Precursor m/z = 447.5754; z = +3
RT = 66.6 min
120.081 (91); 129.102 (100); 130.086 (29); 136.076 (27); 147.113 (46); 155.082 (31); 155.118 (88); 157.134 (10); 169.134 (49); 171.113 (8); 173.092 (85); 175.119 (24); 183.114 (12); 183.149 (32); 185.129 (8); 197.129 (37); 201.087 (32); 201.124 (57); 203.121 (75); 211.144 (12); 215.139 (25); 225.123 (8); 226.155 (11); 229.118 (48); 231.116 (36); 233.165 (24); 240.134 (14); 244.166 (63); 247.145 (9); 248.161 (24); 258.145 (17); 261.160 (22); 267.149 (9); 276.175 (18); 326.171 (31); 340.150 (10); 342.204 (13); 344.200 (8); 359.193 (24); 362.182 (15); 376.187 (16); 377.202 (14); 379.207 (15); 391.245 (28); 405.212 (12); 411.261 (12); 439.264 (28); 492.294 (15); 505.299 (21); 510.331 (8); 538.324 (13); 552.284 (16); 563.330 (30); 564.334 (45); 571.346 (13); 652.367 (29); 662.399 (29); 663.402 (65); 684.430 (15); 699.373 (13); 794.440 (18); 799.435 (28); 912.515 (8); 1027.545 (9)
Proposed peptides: {"AEIDLFFKETK": "very strong, 99%"}
Mods: none | Calculated mass: 1339.7024 Da | Error: +1.5 ppm | Matched intensity: 34% | Source protein: DNA-directed RNA polymerase subunit beta (rpoB, Q73JJ7) | Protein positions: 103-113 | Protein's organism: Treponema denticola | Order not shown by the fragments: A1-E2
Explained peaks:
ion	m/z
immonium F	120.081
y1-H2O	129.102
y1-NH3	130.086
y1	147.113
a2	173.092
b2	201.087
y2	248.161
int IDL	342.204
y3-H2O	359.193
int DLF	376.187
y3	377.202
int FKE	405.212
y4	505.299
int FFKE	552.284
y5	652.367
y6	799.435
y7	912.515
y8	1027.545
Apparently also in the isolation window: VMVAIFGR (2+), giving y1 175.119, b2 231.116, y3 379.207, y4 492.294, y5 563.330, y6 662.399

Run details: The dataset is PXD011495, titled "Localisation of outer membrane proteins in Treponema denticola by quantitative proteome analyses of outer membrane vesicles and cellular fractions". Sample: Treponema denticola ATCC 35405. The sample: strain: ATCC 35405. The proteins had been digested by trypsin. The mass spectrometer used was Q Exactive, with HCD as the fragmentation method.